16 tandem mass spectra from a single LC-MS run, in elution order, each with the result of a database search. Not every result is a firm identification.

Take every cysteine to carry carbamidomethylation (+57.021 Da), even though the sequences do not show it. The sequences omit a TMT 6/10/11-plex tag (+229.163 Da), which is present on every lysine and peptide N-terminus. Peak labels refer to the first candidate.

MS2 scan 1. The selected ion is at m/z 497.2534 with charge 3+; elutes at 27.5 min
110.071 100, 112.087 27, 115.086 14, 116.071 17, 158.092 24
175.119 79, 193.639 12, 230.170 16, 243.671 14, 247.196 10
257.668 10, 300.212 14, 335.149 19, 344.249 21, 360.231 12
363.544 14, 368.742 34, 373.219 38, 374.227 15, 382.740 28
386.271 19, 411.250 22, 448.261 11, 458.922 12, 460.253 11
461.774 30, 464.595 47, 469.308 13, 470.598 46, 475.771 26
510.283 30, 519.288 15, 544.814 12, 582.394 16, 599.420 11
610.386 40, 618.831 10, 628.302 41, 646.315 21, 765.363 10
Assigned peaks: 110.071 imm H, 112.087 imm R-NH3, 158.092 y1-NH3, 175.119 y1, 193.639 b1 2+, 230.170 whole tag, 257.668 b2 2+, 373.219 y3, 374.227 b4-NH3 2+, 382.740 b4 2+, 386.271 b1, 411.250 b5 2+, 464.595 p-H3PO4 3+, 475.771 b6 2+, 510.283 b7-H3PO4 2+, 599.420 a3, 610.386 b3-NH3, 628.302 y6-H3PO4, 765.363 y7-H3PO4
Leading candidate: RQLHGES[Phospho]PTR (99%)

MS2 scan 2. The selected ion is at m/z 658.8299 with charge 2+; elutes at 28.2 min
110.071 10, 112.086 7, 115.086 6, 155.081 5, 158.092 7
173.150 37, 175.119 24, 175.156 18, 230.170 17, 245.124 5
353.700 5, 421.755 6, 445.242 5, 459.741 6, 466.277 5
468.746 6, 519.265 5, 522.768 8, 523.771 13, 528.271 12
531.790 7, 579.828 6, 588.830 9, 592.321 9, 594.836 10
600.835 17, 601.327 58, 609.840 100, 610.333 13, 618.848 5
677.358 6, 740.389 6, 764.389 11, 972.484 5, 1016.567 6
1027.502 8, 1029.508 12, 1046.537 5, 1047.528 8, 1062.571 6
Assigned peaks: 112.086 imm R-NH3, 158.092 y1-NH3, 175.119 y1, 230.170 whole tag, 245.124 y2-NH3, 445.242 y4-NH3, 609.840 p-H3PO4 2+, 677.358 y6, 764.389 y7
Leading candidate: S[Phospho]RSSQLSSR (85%)

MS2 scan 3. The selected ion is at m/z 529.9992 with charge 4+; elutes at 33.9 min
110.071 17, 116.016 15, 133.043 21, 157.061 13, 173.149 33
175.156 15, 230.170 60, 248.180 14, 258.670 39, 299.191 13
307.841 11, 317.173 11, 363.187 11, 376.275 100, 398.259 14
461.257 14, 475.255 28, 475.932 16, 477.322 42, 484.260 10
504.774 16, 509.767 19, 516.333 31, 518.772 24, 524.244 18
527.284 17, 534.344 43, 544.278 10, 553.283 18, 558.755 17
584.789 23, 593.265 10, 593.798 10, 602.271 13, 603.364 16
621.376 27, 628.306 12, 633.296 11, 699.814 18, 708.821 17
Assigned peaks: 110.071 imm H, 133.043 imm C(cam), 230.170 whole tag, 258.670 y3-H2O 2+, 376.275 y1, 398.259 b2-H3PO4, 475.255 b6-H3PO4 2+, 477.322 y2, 516.333 y3-H2O, 518.772 b7-H3PO4 2+, 524.244 b6 2+, 534.344 y3, 558.755 b7-H2O 2+, 603.364 y4-H2O, 621.376 y4, 633.296 b3, 699.814 b10-H3PO4 2+
Leading candidate: S[Phospho]VHREESCSDSGTK (99%)

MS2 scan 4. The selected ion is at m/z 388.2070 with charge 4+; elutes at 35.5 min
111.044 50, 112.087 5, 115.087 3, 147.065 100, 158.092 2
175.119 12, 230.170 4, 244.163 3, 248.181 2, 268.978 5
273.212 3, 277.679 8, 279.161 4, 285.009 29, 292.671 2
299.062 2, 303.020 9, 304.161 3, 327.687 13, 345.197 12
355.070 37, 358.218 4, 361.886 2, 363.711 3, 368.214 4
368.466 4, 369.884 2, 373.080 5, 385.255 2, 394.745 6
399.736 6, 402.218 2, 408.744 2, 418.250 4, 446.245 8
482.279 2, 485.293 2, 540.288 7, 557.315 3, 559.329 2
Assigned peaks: 112.087 imm R-NH3, 158.092 y1-NH3, 175.119 y1, 230.170 whole tag, 279.161 y4 2+, 304.161 y2, 327.687 y5 2+, 345.197 b1, 358.218 b4 2+, 363.711 p-H3PO4 4+, 399.736 b5-H3PO4 2+, 418.250 a2, 446.245 b2, 540.288 y4-NH3, 557.315 y4, 559.329 b3
Leading candidate: DTLRT[Phospho]PPRER (99%)

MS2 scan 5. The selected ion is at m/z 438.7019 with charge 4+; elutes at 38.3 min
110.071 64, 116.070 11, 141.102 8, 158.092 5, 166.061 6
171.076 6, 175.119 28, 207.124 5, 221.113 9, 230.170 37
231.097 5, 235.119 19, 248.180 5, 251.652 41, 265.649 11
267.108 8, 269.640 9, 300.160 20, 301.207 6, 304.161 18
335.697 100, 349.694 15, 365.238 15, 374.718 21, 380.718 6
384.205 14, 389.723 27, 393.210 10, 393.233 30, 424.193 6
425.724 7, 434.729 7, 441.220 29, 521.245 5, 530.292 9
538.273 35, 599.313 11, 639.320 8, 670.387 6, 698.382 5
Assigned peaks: 110.071 imm H, 158.092 y1-NH3, 175.119 y1, 207.124 internal PH-CO, 221.113 y3 2+, 230.170 whole tag, 231.097 internal TE, 235.119 internal PH, 265.649 b2 2+, 267.108 internal HE, 269.640 y4 2+, 300.160 b3-H3PO4 2+, 304.161 y2, 349.694 b4-H3PO4 2+, 365.238 a1, 393.210 b5-H3PO4 2+, 393.233 b1, 424.193 y3-NH3, 441.220 y3, 521.245 y4-NH3, 530.292 b2, 538.273 y4, 599.313 b3-H3PO4, 639.320 y5, 698.382 b4-H3PO4
Leading candidate: YHS[Phospho]VSTETPHER (90%)

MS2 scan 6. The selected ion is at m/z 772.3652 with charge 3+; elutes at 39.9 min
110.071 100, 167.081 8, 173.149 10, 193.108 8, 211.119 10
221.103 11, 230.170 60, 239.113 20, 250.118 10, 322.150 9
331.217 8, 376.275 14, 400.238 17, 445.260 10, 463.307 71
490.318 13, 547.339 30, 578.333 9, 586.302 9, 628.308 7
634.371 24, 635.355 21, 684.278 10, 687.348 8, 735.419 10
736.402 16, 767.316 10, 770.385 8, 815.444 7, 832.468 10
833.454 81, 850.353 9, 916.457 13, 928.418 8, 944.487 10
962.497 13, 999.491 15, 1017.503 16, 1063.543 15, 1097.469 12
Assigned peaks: 110.071 imm H, 211.119 internal TH-CO, 221.103 internal TH-H2O, 230.170 whole tag, 239.113 internal TH, 331.217 b1, 376.275 y1, 400.238 b2-H3PO4, 463.307 y2, 578.333 y3, 586.302 b4-H3PO4, 628.308 b10-H3PO4 2+, 635.355 y4, 684.278 b4, 687.348 b5-H3PO4, 736.402 y5, 767.316 b5-H2O, 815.444 y6-H2O, 833.454 y6, 916.457 b7-H3PO4, 944.487 y7-H2O, 962.497 y7, 1017.503 b8-H3PO4, 1063.543 y8, 1097.469 b8-H2O
Leading candidate: TS[Phospho]GETTQTHTEPTGDSK (95%)

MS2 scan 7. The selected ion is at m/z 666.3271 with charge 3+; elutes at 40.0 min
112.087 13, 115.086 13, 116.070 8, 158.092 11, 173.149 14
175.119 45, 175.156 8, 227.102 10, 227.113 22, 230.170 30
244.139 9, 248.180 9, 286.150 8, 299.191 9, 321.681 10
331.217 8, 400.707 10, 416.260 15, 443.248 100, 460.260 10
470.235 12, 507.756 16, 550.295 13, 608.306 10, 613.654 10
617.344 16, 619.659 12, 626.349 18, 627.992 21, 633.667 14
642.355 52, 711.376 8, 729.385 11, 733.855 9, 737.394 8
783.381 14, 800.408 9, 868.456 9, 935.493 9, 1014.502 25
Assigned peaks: 112.087 imm R-NH3, 158.092 y1-NH3, 175.119 y1, 227.102 internal PE, 230.170 whole tag, 244.139 internal SR, 286.150 y2-NH3, 321.681 y5 2+, 331.217 b1, 400.707 b5-H3PO4 2+, 416.260 y3, 443.248 y7 2+, 460.260 b2, 470.235 internal SRPE, 507.756 b7-H3PO4 2+, 550.295 y9 2+, 633.667 p-H3PO4 3+, 642.355 y5, 800.408 b5-H3PO4, 868.456 y7-NH3, 1014.502 b7-H3PO4
Leading candidate: TES[Phospho]RDVDSRPEIQR (98%)

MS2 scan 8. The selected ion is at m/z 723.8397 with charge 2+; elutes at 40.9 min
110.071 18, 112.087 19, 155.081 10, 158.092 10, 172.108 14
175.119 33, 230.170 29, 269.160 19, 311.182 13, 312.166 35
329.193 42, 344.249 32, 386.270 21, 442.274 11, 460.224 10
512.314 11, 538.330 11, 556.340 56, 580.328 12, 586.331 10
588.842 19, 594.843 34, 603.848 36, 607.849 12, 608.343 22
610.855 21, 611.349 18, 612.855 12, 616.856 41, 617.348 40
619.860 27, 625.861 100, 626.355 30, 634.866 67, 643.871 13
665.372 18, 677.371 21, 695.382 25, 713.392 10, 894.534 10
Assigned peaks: 112.087 imm R-NH3, 158.092 y1-NH3, 175.119 y1, 230.170 whole tag, 311.182 y3-H2O, 312.166 y3-NH3, 329.193 y3, 386.270 b1, 442.274 y4, 556.340 b3-H3PO4, 695.382 y7-H3PO4
Leading candidate: RTS[Phospho]PSS[Phospho]LPGR (55%); else RTS[Phospho]PS[Phospho]SLPGR (35%)
Too few site-determining ions to place the modification firmly.

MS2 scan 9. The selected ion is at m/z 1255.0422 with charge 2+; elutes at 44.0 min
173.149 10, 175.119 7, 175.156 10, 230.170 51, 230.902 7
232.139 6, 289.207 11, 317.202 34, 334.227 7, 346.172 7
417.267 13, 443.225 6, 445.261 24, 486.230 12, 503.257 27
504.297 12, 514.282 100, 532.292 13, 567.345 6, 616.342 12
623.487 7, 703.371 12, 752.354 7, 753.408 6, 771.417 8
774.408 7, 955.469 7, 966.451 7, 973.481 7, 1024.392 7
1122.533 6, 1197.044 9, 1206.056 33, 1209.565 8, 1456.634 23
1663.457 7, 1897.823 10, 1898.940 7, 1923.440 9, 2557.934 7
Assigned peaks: 175.119 y1, 230.170 whole tag, 232.139 y2, 289.207 a1, 317.202 b1, 417.267 a2, 445.261 b2, 486.230 y5-NH3, 503.257 y5, 504.297 a3, 514.282 b3-H2O, 532.292 b3, 616.342 y6, 703.371 y7, 753.408 b6-H2O, 771.417 b6, 774.408 y8, 955.469 b8-H3PO4, 1024.392 y21-NH3 2+, 1122.533 y12, 1206.056 p-H3PO4 2+, 1209.565 y13, 1456.634 y15
Leading candidate: SQSPAAS[Phospho]DCSSSSSSASLPSSGR (60%); else SQS[Phospho]PAASDCSSSSSSASLPSSGR (30%); else SQSPAASDCS[Phospho]SSSSSASLPSSGR (5%)
Too few site-determining ions to place the modification firmly.

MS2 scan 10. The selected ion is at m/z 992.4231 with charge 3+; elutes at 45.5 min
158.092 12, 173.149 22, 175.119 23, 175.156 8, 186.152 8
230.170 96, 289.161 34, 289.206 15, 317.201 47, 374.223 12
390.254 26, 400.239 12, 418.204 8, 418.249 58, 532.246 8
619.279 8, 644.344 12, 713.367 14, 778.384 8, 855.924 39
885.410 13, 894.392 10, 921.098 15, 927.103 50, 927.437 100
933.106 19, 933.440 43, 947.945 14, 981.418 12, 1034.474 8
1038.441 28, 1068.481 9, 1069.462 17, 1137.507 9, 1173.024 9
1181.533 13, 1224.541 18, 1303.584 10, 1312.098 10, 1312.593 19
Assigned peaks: 158.092 y1-NH3, 175.119 y1, 230.170 whole tag, 289.161 y3, 289.206 a1, 317.201 b1, 390.254 a2, 400.239 b2-H2O, 418.204 y4, 418.249 b2, 532.246 y5, 619.279 y6, 644.344 b4, 713.367 b5-H3PO4, 855.924 y15 2+, 885.410 b7-H3PO4, 894.392 y9, 947.945 y17-H3PO4 2+, 981.418 y10, 1038.441 y11, 1137.507 y12, 1224.541 y13
Leading candidate: STPES[Phospho]GDS[Phospho]DKESVGSSSTSNEGGR (98%)

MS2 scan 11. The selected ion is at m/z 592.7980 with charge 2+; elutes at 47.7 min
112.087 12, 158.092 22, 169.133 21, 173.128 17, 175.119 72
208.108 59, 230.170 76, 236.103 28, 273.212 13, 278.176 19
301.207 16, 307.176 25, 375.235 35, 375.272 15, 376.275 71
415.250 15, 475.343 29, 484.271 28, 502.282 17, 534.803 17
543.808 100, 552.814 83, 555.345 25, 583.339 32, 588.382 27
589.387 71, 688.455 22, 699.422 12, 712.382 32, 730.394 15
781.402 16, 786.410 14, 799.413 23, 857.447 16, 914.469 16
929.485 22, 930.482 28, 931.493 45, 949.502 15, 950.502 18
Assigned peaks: 112.087 imm R-NH3, 158.092 y1-NH3, 175.119 y1, 230.170 whole tag, 273.212 a1, 301.207 b1, 375.235 y3, 415.250 b3, 484.271 b4-H3PO4, 543.808 p-H3PO4 2+, 583.339 b5-H3PO4, 712.382 b6-H3PO4, 786.410 y8-H3PO4, 799.413 b7-H3PO4
Leading candidate: AGGS[Phospho]VESLR (85%); else AGGSVES[Phospho]LR (15%)
Too few site-determining ions to place the modification firmly.

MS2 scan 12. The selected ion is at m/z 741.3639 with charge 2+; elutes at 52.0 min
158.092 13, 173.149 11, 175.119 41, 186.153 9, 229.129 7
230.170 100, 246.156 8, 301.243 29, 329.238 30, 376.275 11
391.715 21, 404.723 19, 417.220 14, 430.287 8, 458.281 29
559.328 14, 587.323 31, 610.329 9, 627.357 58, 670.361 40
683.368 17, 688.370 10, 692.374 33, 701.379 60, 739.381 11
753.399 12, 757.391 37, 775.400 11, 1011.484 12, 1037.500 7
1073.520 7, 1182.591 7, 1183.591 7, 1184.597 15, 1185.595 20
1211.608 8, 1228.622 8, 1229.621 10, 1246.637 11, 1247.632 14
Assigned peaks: 158.092 y1-NH3, 175.119 y1, 229.129 y2-NH3, 230.170 whole tag, 246.156 y2, 301.243 a1, 329.238 b1, 417.220 y4, 430.287 a2, 458.281 b2, 559.328 a3, 587.323 b3, 610.329 y6-NH3, 627.357 y6, 670.361 b4-H2O, 688.370 b4, 692.374 p-H3PO4 2+, 757.391 b5-H3PO4
Leading candidate: VEETS[Phospho]PLGNAR (98%)

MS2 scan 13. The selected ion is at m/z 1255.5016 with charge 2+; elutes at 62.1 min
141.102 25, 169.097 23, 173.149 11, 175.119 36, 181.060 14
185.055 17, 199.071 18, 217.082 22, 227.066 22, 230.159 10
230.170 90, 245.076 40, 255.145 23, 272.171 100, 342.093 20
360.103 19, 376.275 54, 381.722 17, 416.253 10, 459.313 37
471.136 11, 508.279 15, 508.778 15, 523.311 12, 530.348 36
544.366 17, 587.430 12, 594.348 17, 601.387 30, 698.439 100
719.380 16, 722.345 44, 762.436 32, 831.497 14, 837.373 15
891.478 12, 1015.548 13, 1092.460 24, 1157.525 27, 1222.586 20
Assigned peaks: 175.119 y1, 230.170 whole tag, 255.145 y2-NH3, 272.171 y2, 719.380 b5, 722.345 y6, 837.373 y7, 1092.460 y10-H3PO4, 1222.586 b9-H3PO4
Leading candidate: LSSSDRYS[Phospho]DAS[Phospho]DDSFSEPR (65%); else LSSS[Phospho]DRYSDAS[Phospho]DDSFSEPR (10%); else LS[Phospho]SSDRYSDAS[Phospho]DDSFSEPR (5%); else LSS[Phospho]SDRYSDAS[Phospho]DDSFSEPR (5%)
Too few site-determining ions to place the modification firmly.

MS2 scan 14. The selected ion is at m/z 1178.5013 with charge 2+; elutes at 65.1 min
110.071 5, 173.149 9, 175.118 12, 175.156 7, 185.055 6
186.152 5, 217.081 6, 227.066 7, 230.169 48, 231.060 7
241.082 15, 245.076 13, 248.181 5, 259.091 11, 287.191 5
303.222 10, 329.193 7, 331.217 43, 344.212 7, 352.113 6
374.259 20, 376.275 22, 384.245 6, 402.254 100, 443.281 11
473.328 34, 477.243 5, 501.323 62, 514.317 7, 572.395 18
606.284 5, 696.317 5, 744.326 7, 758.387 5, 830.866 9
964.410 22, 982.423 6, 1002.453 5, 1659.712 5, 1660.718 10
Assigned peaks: 175.118 y1, 230.169 whole tag, 303.222 a1, 331.217 b1, 374.259 a2, 384.245 b2-H2O, 402.254 b2, 473.328 a3, 477.243 y4, 501.323 b3, 606.284 y5, 964.410 y18-H3PO4 2+, 982.423 y9-H3PO4
Leading candidate: TAVPPLS[Phospho]EGDGYSS[Phospho]ENTSR (55%); else TAVPPLS[Phospho]EGDGYS[Phospho]SENTSR (30%)
Too few site-determining ions to place the modification firmly.

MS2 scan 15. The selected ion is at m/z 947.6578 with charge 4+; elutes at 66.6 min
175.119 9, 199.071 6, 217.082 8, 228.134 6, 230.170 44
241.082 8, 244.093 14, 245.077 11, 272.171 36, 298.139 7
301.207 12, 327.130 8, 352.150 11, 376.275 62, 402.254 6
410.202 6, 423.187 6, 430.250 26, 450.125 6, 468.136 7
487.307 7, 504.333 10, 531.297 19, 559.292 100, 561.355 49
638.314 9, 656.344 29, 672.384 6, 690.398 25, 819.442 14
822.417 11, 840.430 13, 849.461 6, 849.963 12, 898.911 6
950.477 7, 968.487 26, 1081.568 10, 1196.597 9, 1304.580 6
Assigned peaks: 199.071 internal DT-H2O, 217.082 internal DT, 228.134 internal QV, 230.170 whole tag, 244.093 internal DQ, 245.077 internal DE, 301.207 b1, 376.275 y1, 402.254 a2, 410.202 internal PPSQ, 430.250 b2, 487.307 y2-NH3, 504.333 y2, 531.297 a3, 559.292 b3, 561.355 y3, 638.314 internal PPSQLD, 656.344 b4, 672.384 y4-H2O, 690.398 y4, 819.442 y5, 822.417 b6-H2O, 840.430 b6, 950.477 b7-H2O, 968.487 b7, 1081.568 b8, 1196.597 b9, 1304.580 y10-H3PO4
Leading candidate: AEEPPSQLDQDTQVQDMDEGS[Phospho]DDEEEGQK (85%); else AEEPPSQLDQDT[Phospho]QVQDMDEGSDDEEEGQK (15%)
Too few site-determining ions to place the modification firmly.

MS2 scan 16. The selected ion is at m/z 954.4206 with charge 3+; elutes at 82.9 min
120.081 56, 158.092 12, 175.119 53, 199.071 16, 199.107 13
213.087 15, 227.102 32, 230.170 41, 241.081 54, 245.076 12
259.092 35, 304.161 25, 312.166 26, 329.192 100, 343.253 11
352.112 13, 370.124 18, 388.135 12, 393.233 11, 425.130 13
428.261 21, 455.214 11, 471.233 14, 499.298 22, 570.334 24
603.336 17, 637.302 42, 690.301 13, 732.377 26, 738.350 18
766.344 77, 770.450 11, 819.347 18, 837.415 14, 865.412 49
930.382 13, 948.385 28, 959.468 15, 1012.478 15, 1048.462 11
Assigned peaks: 158.092 y1-NH3, 175.119 y1, 230.170 whole tag, 312.166 y3-NH3, 329.192 y3, 343.253 b1, 370.124 internal EEE-H2O, 388.135 internal EEE, 428.261 y4, 499.298 y5, 570.334 y6, 603.336 b3, 732.377 b4, 770.450 y8, 959.468 b7-H3PO4
Leading candidate: IMEET[Phospho]SGMEEEEEEESIAAVPGR (55%); else IMEETS[Phospho]GMEEEEEEESIAAVPGR (30%)
Too few site-determining ions to place the modification firmly.

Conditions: Material from Homo sapiens was analysed. Conditions of this sample: strain: KKU-055; material: biliary tract cancer cells; extract: IMAC phosphopeptide enrichment. Proteins were proteolysed with trypsin. Acquisition was done on Q Exactive.